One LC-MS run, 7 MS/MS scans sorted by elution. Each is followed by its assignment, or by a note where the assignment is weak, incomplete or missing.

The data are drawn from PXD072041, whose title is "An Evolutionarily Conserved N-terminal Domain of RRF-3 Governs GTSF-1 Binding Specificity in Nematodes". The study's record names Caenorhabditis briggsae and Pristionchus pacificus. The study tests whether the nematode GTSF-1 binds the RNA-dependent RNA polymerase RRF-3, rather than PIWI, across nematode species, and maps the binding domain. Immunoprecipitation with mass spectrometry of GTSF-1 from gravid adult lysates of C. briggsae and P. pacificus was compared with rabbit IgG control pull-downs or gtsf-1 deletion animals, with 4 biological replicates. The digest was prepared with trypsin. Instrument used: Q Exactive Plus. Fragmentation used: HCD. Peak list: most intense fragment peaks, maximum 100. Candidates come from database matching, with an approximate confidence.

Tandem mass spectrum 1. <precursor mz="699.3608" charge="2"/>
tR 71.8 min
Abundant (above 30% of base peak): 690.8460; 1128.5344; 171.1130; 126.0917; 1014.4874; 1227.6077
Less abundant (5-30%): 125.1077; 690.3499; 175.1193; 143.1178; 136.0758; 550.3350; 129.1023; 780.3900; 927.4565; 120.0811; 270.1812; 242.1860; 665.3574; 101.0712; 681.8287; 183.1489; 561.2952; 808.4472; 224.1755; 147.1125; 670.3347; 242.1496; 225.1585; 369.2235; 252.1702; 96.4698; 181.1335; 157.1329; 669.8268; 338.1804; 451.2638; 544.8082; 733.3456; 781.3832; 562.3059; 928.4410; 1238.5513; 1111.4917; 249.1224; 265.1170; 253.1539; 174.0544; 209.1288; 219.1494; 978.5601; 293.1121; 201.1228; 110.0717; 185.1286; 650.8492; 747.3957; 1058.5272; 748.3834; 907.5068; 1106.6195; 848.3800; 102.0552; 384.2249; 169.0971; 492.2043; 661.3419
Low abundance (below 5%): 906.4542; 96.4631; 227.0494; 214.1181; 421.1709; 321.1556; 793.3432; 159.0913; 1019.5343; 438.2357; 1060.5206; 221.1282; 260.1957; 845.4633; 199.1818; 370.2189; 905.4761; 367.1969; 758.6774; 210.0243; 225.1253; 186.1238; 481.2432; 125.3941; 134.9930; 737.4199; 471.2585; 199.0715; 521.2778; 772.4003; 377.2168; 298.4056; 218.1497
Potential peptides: {"(ac)-KVNSFDDVIYR": 0.90}
Molecular formula: C63H96N16O20
Precursor error: +6.0 ppm
Intensity explained: 54%
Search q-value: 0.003
Assigned peaks: 690.8460 (precursor-NH3²⁺), 1128.5344 (y9), 171.1130 (b1), 1014.4874 (y8), 1227.6077 (y10), 690.3499 (precursor-H2O²⁺), 175.1193 (y1), 143.1178 (a1), 136.0758 (immonium Y), 550.3350 (y4), 780.3900 (y6), 927.4565 (y7), 120.0811 (immonium F), 270.1812 (b2), 242.1860 (a2), 665.3574 (y5), 252.1702 (b2-H2O), 338.1804 (y2), 451.2638 (y3), 733.3456 (b6), 253.1539 (b2-NH3), 848.3800 (b7), 384.2249 (b3), 214.1181 (VN internal), 321.1556 (y2-NH3), 1060.5206 (b9), 367.1969 (b3-NH3), 186.1238 (VN-CO internal), 471.2585 (b4)

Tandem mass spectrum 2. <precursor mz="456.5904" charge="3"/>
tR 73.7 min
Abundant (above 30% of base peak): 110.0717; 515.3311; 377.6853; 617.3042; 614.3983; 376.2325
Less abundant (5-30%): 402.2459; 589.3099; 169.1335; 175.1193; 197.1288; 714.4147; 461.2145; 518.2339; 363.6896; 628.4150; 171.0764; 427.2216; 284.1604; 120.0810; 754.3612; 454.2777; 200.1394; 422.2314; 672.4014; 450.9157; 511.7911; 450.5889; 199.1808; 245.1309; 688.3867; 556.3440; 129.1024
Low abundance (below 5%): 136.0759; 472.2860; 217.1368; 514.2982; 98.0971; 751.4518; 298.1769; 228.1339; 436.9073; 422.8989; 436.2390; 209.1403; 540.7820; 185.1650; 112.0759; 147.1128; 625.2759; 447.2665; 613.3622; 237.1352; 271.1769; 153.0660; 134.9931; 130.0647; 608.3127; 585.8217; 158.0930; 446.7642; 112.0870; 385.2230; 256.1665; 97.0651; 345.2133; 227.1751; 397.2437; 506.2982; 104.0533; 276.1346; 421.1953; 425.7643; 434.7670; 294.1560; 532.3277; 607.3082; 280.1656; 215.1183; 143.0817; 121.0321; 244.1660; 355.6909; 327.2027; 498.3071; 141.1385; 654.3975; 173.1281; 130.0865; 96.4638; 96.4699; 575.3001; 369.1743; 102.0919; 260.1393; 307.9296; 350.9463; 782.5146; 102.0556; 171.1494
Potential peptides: {"(ac)-RFDGVHVINLR": 0.50}
Assigned peaks: 110.0717 (immonium H), 515.3311 (y4), 377.6853 (b6²⁺), 617.3042 (b5), 614.3983 (y5), 376.2325 (y6²⁺), 402.2459 (y3), 589.3099 (a5), 175.1193 (y1), 461.2145 (b3), 518.2339 (b4), 427.2216 (b7²⁺), 120.0810 (immonium F), 754.3612 (b6), 454.2777 (y8²⁺), 200.1394 (IN-CO internal), 450.9157 (precursor-NH3³⁺), 511.7911 (y9²⁺), 450.5889 (precursor-H2O³⁺), 751.4518 (y6), 228.1339 (IN internal), 209.1403 (VH-CO internal), 540.7820 (b9²⁺), 237.1352 (VH internal), 271.1769 (y2-NH3), 158.0930 (y1-NH3), 112.0870 (immonium R-NH3), 385.2230 (y3-NH3), 425.7643 (y7²⁺), 294.1560 (GVH internal), 327.2027 (VIN internal), 498.3071 (y4-NH3), 369.1743 (b6-NH3²⁺)

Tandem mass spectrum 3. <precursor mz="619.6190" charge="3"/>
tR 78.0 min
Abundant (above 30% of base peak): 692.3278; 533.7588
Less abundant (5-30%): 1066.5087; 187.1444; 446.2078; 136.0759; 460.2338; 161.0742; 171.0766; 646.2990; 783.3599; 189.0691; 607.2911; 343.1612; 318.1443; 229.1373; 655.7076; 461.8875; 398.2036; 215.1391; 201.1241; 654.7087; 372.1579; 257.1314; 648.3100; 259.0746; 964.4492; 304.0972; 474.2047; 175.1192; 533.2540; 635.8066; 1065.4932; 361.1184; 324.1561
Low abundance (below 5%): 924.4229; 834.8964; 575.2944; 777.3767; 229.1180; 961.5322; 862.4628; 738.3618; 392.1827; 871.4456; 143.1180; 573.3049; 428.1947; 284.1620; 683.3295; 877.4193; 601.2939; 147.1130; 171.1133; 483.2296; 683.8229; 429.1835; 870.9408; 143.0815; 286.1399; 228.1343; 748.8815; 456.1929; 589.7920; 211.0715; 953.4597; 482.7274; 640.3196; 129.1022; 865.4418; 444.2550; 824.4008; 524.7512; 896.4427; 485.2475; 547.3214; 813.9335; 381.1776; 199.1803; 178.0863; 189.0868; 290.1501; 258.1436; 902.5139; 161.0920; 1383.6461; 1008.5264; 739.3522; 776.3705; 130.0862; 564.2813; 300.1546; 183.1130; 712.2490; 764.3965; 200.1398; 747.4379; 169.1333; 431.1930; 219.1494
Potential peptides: {"GMDGLP(ox)GFP(ox)GLHGEPGMR": 0.90}
Molecular formula: C79H121N23O25S2
Precursor error: +0.3 ppm
Intensity explained: 56%
Assigned peaks: 692.3278 (y13²⁺), 533.7588 (y10²⁺), 1066.5087 (y10), 446.2078 (a5), 460.2338 (y4), 161.0742 (a2), 171.0766 (P(ox)G internal), 646.2990 (y6), 783.3599 (y7), 189.0691 (b2), 607.2911 (y11²⁺), 318.1443 (P(ox)GF internal), 304.0972 (b3), 474.2047 (b5), 175.1192 (y1), 635.8066 (y12²⁺), 361.1184 (b4), 834.8964 (y16²⁺), 777.3767 (y15²⁺), 392.1827 (y7²⁺), 143.1180 (GL-CO internal), 284.1620 (GLP(ox) internal), 683.3295 (y13-H2O²⁺), 171.1133 (GL internal), 683.8229 (y13-NH3²⁺), 143.0815 (P(ox)G-CO internal), 286.1399 (y5-H2O²⁺), 456.1929 (b5-H2O), 953.4597 (y9), 524.7512 (y10-H2O²⁺), 896.4427 (y8), 1383.6461 (y13), 431.1930 (P(ox)GFP(ox) internal)

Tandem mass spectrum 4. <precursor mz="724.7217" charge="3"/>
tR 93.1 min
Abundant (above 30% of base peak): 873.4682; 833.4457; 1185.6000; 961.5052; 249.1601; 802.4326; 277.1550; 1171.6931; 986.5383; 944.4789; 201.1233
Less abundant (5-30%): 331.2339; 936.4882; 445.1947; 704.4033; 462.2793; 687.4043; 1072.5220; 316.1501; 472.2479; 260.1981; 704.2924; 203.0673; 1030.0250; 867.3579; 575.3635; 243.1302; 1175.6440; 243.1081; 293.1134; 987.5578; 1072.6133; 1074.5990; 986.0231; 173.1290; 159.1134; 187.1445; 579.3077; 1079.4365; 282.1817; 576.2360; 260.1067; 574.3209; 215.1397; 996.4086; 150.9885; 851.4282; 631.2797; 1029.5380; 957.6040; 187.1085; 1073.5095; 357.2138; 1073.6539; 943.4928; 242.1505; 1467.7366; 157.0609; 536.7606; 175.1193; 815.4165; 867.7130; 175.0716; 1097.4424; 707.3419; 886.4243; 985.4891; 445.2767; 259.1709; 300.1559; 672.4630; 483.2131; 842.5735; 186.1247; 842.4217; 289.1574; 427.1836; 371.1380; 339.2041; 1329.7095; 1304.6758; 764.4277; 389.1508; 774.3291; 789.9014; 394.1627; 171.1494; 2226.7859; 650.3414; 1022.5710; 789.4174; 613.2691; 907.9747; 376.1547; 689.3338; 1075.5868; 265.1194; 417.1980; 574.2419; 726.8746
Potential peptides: {"LSVGIEDKDDLIADLENALK picked at isotope +1": 0.99}
Molecular formula: C94H159N23O35
Intensity explained: 32%
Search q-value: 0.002
Species: Pristionchus pacificus
Assigned peaks: 873.4682 (y8), 1185.6000 (b11), 802.4326 (y7), 201.1233 (b2), 331.2339 (y3), 936.4882 (y17²⁺), 687.4043 (y6), 1072.5220 (b10), 260.1981 (y2), 986.0231 (y18²⁺), 173.1290 (a2), 282.1817 (b3-H2O), 574.3209 (y5), 851.4282 (y15²⁺), 1029.5380 (y19²⁺), 357.2138 (b4), 1467.7366 (b14-NH3), 536.7606 (b10²⁺), 445.2767 (y4), 300.1559 (GIE internal), 842.4217 (y15-H2O²⁺), 339.2041 (b4-H2O), 1329.7095 (y12), 907.9747 (y16²⁺)

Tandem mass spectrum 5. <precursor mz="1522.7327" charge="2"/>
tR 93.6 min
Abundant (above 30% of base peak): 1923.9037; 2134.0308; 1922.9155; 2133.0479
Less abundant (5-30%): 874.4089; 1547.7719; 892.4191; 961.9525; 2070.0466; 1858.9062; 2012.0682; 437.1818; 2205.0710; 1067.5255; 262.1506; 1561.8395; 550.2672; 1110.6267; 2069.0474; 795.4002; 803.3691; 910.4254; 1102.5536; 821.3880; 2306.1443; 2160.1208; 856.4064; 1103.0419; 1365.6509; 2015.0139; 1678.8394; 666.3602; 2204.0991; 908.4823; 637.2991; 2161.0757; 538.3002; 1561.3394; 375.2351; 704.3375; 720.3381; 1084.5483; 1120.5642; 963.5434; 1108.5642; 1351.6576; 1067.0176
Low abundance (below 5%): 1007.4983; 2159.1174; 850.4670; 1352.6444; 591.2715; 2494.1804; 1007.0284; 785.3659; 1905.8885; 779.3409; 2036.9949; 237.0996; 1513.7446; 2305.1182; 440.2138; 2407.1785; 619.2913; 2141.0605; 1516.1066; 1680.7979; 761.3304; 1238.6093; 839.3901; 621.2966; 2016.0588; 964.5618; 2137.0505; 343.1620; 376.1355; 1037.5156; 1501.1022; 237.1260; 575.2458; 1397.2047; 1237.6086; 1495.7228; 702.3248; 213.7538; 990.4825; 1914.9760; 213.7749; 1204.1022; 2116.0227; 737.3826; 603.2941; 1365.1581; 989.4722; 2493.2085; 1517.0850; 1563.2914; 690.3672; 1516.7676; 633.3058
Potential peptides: {"SYWLSTTAPIPM(ox)MPVNEAEIEQYISR picked at isotope +2": 0.65, "SYWLSTTAPIPMM(ox)PVNEAEIEQYISR picked at isotope +2": 0.20, "SYWLSTTAPIP(ox)MMPVNEAEIEQYISR picked at isotope +2": 0.15}
The fragments leave the site open.
Species: Pristionchus pacificus
Assigned peaks, assuming the first: 1923.9037 (y16 isotope), 1922.9155 (y16), 2133.0479 (y18), 1547.7719 (y13), 892.4191 (b8-H2O), 961.9525 (y16²⁺), 2070.0466 (y18-CH4SO isotope), 1858.9062 (y16-CH4SO), 437.1818 (b3), 1067.5255 (y18²⁺ isotope), 262.1506 (y2), 550.2672 (b4), 2069.0474 (y18-CH4SO), 795.4002 (y6), 910.4254 (b8), 1102.5536 (y19²⁺), 821.3880 (b7-H2O), 1678.8394 (y14), 666.3602 (y5), 2204.0991 (y19), 908.4823 (y7), 637.2991 (b5), 538.3002 (y4), 375.2351 (y3), 720.3381 (b6-H2O), 1120.5642 (b10), 1108.5642 (y9), 1351.6576 (y11), 1067.0176 (y18²⁺), 1007.4983 (b9), 1905.8885 (y16-NH3), 2305.1182 (y20), 440.2138 (PVNE internal), 619.2913 (b5-H2O), 1238.6093 (y22-NH3²⁺), 839.3901 (b7), 343.1620 (VNE internal), 376.1355 (PM(ox)M internal), 1037.5156 (y8), 1237.6086 (y10), 1495.7228 (b13), 990.4825 (b9-H2O isotope), 2116.0227 (y18-NH3), 989.4722 (b9-H2O), 2493.2085 (y22)

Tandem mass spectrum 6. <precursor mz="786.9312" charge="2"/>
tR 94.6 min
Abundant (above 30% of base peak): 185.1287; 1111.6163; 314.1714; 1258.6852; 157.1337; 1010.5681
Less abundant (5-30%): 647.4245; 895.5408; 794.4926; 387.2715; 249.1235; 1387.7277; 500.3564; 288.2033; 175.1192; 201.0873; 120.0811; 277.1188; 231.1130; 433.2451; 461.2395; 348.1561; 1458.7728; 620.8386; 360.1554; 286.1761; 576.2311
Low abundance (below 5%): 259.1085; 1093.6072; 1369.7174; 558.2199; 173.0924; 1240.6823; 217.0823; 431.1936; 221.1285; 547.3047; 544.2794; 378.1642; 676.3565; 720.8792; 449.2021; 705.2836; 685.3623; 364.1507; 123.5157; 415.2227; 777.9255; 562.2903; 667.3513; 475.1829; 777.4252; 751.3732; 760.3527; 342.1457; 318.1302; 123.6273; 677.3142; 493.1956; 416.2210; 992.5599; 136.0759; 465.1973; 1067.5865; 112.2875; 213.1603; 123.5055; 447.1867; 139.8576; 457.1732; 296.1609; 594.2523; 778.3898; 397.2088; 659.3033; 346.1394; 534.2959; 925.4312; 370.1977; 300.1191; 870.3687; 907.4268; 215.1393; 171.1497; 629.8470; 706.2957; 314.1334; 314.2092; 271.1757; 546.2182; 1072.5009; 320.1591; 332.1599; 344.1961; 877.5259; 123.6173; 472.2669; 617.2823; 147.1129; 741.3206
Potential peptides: {"LAEFTDTFFIVLR picked at isotope +1": 0.99}
Molecular formula: C76H114N16O20
Intensity explained: 91%
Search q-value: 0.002
Assigned peaks: 185.1287 (b2), 1111.6163 (y9), 314.1714 (b3), 1258.6852 (y10), 157.1337 (a2), 1010.5681 (y8), 647.4245 (y5), 895.5408 (y7), 794.4926 (y6), 387.2715 (y3), 249.1235 (FT internal), 1387.7277 (y11), 500.3564 (y4), 288.2033 (y2), 175.1192 (y1), 201.0873 (AE internal), 120.0811 (immonium F), 277.1188 (EF internal), 231.1130 (FT-H2O internal), 433.2451 (a4), 461.2395 (b4), 348.1561 (AEF internal), 1458.7728 (y12), 620.8386 (y10-H2O²⁺), 360.1554 (EFT-H2O internal), 286.1761 (a3), 259.1085 (EF-H2O internal), 1093.6072 (y9-H2O), 1369.7174 (y11-H2O), 173.0924 (AE-CO internal), 1240.6823 (y10-H2O), 217.0823 (TD internal), 221.1285 (FT-CO internal), 547.3047 (y9-H2O²⁺), 544.2794 (b5-H2O), 378.1642 (EFT internal), 720.8792 (y12-H2O²⁺), 449.2021 (AEFT internal), 685.3623 (y11-H2O²⁺), 364.1507 (FTD internal), 777.9255 (precursor-H2O²⁺ isotope), 562.2903 (b5), 777.4252 (precursor-H2O²⁺), 760.3527 (b7-H2O), 318.1302 (TDT internal), 677.3142 (b6), 493.1956 (EFTD internal), 992.5599 (y8-H2O), 465.1973 (FTDT internal), 213.1603 (IV internal), 296.1609 (b3-H2O), 659.3033 (b6-H2O), 346.1394 (FTD-H2O internal), 534.2959 (a5), 925.4312 (b8), 300.1191 (TDT-H2O internal), 907.4268 (b8-H2O), 629.8470 (y10²⁺), 271.1757 (y2-NH3), 1072.5009 (b9), 877.5259 (y7-H2O)

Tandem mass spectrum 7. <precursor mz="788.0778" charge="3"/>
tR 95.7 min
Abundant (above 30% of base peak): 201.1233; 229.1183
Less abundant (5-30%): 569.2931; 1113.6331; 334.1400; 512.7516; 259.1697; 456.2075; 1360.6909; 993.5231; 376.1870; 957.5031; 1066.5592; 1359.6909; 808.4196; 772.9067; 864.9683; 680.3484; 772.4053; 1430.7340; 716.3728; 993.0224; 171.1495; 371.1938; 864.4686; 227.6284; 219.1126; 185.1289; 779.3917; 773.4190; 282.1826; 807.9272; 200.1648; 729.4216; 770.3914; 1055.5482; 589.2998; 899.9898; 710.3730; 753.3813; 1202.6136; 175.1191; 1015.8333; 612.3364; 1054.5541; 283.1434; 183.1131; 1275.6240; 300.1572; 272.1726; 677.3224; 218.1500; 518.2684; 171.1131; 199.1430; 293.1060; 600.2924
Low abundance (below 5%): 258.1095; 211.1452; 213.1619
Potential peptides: {"DIFADALALAGTFNTVDHLVEK picked at isotope +2": 0.90}
Molecular formula: C107H166N26O34
Intensity explained: 53%
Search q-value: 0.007
Species: Pristionchus pacificus
Assigned peaks: 201.1233 (a2), 229.1183 (b2), 334.1400 (FAD internal), 1360.6909 (y12 isotope), 993.5231 (y19²⁺ isotope), 376.1870 (b3), 957.5031 (y18²⁺), 1066.5592 (y20²⁺), 1359.6909 (y12), 772.9067 (y14²⁺ isotope), 864.9683 (y16²⁺ isotope), 680.3484 (y12²⁺), 772.4053 (y14²⁺), 1430.7340 (y13), 993.0224 (y19²⁺), 371.1938 (ADAL internal), 864.4686 (y16²⁺), 807.9272 (y15²⁺), 1055.5482 (y9 isotope), 899.9898 (y17²⁺), 1054.5541 (y9), 300.1572 (DAL internal), 258.1095 (ADA internal)